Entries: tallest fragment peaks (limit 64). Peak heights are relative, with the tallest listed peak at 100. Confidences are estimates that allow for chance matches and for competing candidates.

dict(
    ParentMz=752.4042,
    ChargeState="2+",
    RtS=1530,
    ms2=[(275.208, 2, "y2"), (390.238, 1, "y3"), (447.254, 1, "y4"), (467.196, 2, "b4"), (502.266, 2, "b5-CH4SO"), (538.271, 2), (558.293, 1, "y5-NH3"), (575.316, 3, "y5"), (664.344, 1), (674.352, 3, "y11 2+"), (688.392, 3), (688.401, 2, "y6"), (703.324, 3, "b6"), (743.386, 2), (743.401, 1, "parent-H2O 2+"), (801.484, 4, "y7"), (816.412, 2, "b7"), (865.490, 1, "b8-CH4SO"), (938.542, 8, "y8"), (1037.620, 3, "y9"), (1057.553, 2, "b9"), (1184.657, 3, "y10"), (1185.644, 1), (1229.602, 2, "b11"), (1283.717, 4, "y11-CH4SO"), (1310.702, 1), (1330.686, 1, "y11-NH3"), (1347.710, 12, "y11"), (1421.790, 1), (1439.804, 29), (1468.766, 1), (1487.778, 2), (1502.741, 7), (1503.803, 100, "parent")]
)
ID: GVYM[Oxidation]VHIIQGDKK
P(correct): 0.99
Lower-ranked matches: none close
Formula: C67H110N18O19S; Precursor mass error: +1.5 ppm; Intensity explained: 76%; Backbone bonds with an ion: 10 of 12; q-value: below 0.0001; Organism: Chryseobacterium nematophagum; Stretches of unproven order: G1-V2

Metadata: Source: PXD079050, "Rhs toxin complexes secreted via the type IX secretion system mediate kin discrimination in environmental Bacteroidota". Sample from Chryseobacterium nematophagum. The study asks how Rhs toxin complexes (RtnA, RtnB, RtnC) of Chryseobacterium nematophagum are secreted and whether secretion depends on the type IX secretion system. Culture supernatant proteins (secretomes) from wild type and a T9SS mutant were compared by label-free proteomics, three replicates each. Experimental condition: material: culture supernatant (secreted proteins); genotype: wild type; time: overnight culture; extract: TCA precipitation. The peptides result from digestion with trypsin. The instrument was timsTOF HT.